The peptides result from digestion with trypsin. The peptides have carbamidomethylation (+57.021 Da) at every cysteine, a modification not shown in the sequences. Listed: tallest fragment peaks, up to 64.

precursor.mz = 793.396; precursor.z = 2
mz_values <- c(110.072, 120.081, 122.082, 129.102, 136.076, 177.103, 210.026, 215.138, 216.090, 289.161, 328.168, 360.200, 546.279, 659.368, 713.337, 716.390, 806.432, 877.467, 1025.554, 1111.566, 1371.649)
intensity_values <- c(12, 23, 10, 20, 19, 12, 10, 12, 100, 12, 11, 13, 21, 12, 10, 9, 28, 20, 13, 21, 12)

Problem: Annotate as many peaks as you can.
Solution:
y3	289.161
y4	360.200
y5	546.279
y6	659.368
y7	806.432
y8	877.467
y10	1111.566
y12	1371.649
b2	215.138
b3-H2O	328.168
imm. F	120.081

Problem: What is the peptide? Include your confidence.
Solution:
#1 LTMESFAFLWAGGR: confident

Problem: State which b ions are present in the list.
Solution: b2.